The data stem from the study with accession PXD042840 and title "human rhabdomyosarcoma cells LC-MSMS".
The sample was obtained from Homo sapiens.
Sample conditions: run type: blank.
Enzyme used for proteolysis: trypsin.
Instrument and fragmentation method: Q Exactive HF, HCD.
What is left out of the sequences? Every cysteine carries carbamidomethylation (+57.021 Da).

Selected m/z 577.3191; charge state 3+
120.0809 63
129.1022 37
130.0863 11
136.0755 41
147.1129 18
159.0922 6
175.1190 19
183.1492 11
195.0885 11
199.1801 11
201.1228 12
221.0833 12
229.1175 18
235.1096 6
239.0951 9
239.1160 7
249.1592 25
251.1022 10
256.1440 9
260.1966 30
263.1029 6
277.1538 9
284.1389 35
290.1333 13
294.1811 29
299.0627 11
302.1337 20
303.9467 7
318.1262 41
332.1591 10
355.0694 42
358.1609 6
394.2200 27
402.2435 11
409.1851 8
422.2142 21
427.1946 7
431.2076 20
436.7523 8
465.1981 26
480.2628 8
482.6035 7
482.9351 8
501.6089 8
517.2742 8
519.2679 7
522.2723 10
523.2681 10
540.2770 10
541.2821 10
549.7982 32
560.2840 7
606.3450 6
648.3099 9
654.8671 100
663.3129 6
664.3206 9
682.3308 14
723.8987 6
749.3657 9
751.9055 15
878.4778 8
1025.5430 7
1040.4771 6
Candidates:
1. GGLGHPLPELADELRR - 90%
Chemical formula: C75H124N24O23 | Monoisotopic mass: 1728.9271 Da | Mass error: +4.8 ppm | Cleavages seen: 6 of 15 | Species: Homo sapiens | Residues the ladder does not order: G1-L3, G4-H5, P8-E9, L10-R15
What each peak is:
y1+ 175.1190
internal DEL 358.1609
a5+ 394.2200
b5+ 422.2142
y7++ 436.7523
y13+++ 501.6089
b6+ 519.2679
y9-NH3++ 541.2821
y9++ 549.7982
y10++ 606.3450
y11++ 654.8671
y13++ 751.9055